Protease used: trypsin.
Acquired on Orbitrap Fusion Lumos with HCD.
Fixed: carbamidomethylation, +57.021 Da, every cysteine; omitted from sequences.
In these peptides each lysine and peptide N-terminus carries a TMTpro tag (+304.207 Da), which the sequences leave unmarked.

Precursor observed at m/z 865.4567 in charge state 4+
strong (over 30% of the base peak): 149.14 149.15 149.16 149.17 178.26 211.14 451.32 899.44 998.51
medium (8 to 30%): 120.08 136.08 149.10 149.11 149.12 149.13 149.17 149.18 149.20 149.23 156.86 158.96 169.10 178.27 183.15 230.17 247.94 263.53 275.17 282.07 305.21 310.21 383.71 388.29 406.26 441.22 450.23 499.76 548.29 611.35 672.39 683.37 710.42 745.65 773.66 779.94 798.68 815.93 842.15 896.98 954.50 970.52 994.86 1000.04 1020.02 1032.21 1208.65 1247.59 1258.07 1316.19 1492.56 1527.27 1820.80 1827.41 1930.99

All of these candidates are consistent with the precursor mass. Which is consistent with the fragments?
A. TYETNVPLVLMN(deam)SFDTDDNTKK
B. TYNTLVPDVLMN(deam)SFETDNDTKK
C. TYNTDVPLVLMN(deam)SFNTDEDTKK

Answer: C

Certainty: strong, 90%
Fragment matches: 120.08 [imm(F)]; 136.08 [imm(Y)]; 305.21 [intact tag]; 310.21 [int VPL]; 406.26 [b1]; 451.32 [y1]; 672.39 [y6^2]; 683.37 [b3]; 779.94 [y8^2]; 896.98 [y10^2]; 899.44 [b5]; 954.50 [y11^2]; 970.52 [a6]; 998.51 [b6]; 1020.02 [y12^2]; 1208.65 [b8]; 1527.27 [y21^2]